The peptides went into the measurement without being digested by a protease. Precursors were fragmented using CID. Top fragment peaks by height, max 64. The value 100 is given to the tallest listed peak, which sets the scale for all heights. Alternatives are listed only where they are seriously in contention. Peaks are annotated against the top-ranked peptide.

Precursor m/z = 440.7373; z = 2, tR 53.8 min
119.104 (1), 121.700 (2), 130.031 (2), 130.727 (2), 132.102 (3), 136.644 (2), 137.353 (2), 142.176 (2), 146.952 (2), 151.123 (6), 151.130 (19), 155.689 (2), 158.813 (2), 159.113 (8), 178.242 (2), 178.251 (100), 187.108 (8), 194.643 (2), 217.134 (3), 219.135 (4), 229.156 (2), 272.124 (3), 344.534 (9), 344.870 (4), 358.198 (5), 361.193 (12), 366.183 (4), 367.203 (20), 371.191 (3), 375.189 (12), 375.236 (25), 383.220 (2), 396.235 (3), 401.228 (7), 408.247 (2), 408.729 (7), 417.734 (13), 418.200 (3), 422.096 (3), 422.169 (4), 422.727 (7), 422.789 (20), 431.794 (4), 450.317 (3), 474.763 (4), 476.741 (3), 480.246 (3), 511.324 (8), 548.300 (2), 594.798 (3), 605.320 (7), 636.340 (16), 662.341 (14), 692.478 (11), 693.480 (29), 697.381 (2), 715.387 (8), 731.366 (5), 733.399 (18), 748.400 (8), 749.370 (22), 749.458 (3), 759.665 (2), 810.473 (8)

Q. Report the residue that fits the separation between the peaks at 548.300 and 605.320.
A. A residue mass of 57.021, that of glycine (G), matches the observed gap of 57.020.

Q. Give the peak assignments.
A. {"132.102": "y1", "217.134": "a2", "219.135": "y2", "358.198": "y7-H2O^2", "366.183": "b7-H2O^2", "367.203": "y7^2", "375.189": "b7^2", "383.220": "b3-H2O", "401.228": "b3", "480.246": "y5", "548.300": "b4", "605.320": "b5", "636.340": "y6", "662.341": "b6", "715.387": "y7-H2O", "731.366": "b7-H2O", "733.399": "y7", "749.370": "b7"}

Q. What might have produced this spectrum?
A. FPRFGGSL, very high

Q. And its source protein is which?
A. Transforming growth factor beta activator LRRC33 (NRROS, Q86YC3), residues 551 to 558.

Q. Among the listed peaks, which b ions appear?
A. b3, b4, b5, b6 and b7.

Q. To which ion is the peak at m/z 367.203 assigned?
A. The ion y7^2 accounts for m/z 367.203: the last 7 residues (PRFGGSL), charge 2+.

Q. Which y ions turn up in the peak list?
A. y1, y2, y5, y6 and y7.